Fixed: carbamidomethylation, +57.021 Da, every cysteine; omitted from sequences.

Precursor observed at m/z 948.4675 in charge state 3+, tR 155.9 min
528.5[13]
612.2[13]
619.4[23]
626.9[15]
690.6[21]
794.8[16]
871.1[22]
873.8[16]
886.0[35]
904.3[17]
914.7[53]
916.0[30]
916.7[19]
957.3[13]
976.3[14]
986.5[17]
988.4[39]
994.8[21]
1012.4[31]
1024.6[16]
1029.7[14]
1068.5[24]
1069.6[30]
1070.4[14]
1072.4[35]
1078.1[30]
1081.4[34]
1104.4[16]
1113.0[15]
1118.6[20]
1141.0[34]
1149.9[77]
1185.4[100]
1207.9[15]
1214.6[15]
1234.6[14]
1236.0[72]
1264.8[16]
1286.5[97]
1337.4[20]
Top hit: NGTTTACYFGTIHTDSSLLLAEITEK (90%)
PTMs: only the fixed ones | Molecular formula: C123H195N31O44S | Mass error: +3.9 ppm | Intensity explained: 54% | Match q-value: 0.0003 | Source protein: Guanine deaminase (GDA, A0AAA9S969) | Species: Bos taurus | Measured neutral mass: 2842.381 Da
Marked peaks: 619.4 is y5, 690.6 is y6, 886.0 is y16(2+), 914.7 is y17(2+), 916.7 is y8, 988.4 is y18(2+), 1029.7 is y9, 1069.6 is y19(2+), 1104.4 is b21-18(2+), 1113.0 is b21(2+), 1149.9 is y20(2+), 1185.4 is y21(2+), 1236.0 is y22(2+), 1286.5 is y23(2+)

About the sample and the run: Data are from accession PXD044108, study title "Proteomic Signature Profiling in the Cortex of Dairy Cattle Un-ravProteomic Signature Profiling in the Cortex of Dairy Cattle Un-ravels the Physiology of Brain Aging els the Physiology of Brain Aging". organism=Bos taurus. Sample conditions: material: brain cortex; health: healthy; treatment: adult (7-12 years). The digesting enzyme was trypsin. The spectra come from LTQ Orbitrap, and fragmentation was by CID. Fragment tolerance: 0.5 m/z.